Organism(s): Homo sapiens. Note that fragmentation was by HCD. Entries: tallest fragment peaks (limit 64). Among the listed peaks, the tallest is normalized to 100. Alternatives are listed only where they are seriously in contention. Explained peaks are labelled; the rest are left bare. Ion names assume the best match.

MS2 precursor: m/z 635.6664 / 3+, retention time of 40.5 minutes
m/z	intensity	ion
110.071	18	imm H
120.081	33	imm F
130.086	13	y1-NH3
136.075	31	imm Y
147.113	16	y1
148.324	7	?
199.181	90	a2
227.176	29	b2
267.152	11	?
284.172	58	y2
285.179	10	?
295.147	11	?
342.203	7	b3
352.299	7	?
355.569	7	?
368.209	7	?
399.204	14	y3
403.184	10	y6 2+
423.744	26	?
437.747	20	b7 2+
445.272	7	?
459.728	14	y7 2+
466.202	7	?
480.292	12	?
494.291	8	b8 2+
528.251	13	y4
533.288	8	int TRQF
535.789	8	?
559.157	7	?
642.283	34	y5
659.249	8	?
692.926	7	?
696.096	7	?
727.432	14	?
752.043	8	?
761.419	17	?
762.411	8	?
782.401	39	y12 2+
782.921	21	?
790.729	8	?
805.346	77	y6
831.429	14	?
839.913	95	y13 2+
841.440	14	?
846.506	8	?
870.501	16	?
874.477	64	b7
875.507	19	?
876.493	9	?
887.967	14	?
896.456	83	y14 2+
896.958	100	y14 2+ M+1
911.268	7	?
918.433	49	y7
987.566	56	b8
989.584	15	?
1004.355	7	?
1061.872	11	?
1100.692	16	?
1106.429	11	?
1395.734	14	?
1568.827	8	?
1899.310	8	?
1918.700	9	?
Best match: LLDTRQFLIYNEDHK
How sure: high
Mods: none
Monoisotopic mass: 1903.9792 Da
Protein match: Macrophage mannose receptor 1 (MRC1, P22897)